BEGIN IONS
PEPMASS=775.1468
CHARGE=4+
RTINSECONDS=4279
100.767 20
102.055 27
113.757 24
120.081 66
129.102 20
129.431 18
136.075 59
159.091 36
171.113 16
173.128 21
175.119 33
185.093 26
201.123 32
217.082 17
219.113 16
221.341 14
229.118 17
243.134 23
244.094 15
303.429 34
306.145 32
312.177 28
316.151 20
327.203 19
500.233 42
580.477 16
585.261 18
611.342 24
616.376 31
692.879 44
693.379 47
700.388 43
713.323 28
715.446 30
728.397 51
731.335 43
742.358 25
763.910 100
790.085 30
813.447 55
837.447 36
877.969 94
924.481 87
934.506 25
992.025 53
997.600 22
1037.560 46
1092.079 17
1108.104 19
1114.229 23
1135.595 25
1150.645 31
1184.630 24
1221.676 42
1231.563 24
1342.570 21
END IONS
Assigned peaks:
mz,ion
175.119,y1
312.177,y2
700.388,y5
837.447,y6
924.481,y7
1037.560,y8
1150.645,y9
1221.676,y10
611.342,y10++
692.879,y11++
728.397,y12++
763.910,y13++
813.447,y14++
877.969,y15++
934.506,y16++
992.025,y17++
1092.079,y19++
1135.595,y20++
201.123,b2
731.335,b6
585.261,b5-H2O
713.323,b6-H2O
173.128,a2
171.113,VA internal
185.093,PS internal
217.082,SE internal
229.118,LD internal
243.134,IE internal
306.145,AAY internal
316.151,SLD internal
500.233,PSSLD internal
102.055,immonium E
120.081,immonium F
136.075,immonium Y
159.091,immonium W
693.379,y11++ iso1
Top candidate: LSESWQPSSLDIEVAAYALLSHFLQHR
ID confidence: 0.99
Could also be: -
Monoisotopic mass: 3096.5669 Da | Explained intensity: 76% | Backbone bonds with an ion: 19 of 26 | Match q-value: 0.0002 | Precursor neutral mass: 3096.558 Da | Residues whose order the peaks leave open: L1-S2, E3-Q6, S9-L10, F23-Q25

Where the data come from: Enzyme used for proteolysis: trypsin. The instrument used was Q Exactive HF-X.